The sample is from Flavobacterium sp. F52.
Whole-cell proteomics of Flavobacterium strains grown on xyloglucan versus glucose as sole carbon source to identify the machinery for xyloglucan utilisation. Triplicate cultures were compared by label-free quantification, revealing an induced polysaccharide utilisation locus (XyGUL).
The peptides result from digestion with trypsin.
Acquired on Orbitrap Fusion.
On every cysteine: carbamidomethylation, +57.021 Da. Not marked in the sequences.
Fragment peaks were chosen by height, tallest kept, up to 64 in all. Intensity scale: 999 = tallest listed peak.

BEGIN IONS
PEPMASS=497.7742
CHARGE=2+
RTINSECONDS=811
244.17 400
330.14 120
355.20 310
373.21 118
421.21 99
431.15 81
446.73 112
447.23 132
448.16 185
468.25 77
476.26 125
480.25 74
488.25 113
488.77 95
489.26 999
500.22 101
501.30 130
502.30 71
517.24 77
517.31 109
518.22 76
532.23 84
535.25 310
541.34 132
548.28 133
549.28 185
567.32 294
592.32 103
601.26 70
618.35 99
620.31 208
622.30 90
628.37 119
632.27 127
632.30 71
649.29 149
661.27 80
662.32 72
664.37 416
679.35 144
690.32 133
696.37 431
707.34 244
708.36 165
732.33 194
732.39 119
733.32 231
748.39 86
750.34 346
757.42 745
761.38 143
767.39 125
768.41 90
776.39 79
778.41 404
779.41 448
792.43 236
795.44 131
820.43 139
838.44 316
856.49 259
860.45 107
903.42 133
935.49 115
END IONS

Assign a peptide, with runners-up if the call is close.
#1 RGYTAASLR, secure

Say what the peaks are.
488.77 -> p-H2O++, 489.26 -> p-NH3++, 517.31 -> y5, 549.28 -> b5, 592.32 -> a6, 618.35 -> y6, 620.31 -> b6, 679.35 -> a7, 690.32 -> b7-NH3, 707.34 -> b7, 792.43 -> a8, 820.43 -> b8, 838.44 -> y8

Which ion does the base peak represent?
At m/z 489.26: p-NH3++, corresponding to the whole peptide after loss of ammonia.

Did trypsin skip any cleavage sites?
The sequence shows 1: after R1.

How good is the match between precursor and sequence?
We calculate m/z 497.7751, so the error is -1.7 ppm.